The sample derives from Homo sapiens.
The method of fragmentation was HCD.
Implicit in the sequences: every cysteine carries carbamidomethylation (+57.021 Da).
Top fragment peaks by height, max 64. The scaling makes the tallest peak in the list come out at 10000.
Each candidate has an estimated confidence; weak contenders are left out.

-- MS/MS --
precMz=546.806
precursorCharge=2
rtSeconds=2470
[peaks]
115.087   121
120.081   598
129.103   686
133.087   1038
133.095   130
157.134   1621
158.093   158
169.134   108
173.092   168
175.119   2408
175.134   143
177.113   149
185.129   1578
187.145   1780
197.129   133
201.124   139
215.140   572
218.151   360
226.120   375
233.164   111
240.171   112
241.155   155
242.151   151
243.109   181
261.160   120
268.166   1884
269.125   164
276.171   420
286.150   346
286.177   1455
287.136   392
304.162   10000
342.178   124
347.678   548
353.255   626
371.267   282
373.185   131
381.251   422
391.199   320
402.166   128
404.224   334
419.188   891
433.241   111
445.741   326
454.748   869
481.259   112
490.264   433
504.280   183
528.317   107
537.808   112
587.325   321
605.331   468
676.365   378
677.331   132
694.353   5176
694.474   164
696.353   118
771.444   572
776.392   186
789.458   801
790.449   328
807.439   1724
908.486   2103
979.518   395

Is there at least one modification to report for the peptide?
No.

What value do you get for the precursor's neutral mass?
Computed: 1091.597 Da. Method: (m/z − 1.00728) × 2.

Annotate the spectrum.
120.081 imm. F; 157.134 a2; 158.093 y1-NH3; 173.092 AT internal; 175.119 y1; 185.129 b2; 187.145 TL-CO internal; 197.129 TL-H2O internal; 215.140 TL internal; 233.164 LF-CO internal; 261.160 LF internal; 268.166 b3-H2O; 276.171 FK internal; 286.150 y2-H2O; 286.177 b3; 287.136 y2-NH3; 304.162 y2; 347.678 y5++; 381.251 b4-H2O; 391.199 FKD internal; 402.166 y3-NH3; 404.224 y6++; 419.188 y3; 445.741 y7-H2O++; 454.748 y7++; 481.259 y8-H2O++; 490.264 y8++; 504.280 LFKD internal; 528.317 b5-H2O; 537.808 parent-H2O++; 677.331 y5-NH3; 694.353 y5; 771.444 b7-H2O; 789.458 b7; 807.439 y6; 908.486 y7; 979.518 y8

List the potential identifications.
LATLFKDER
Probability: 99%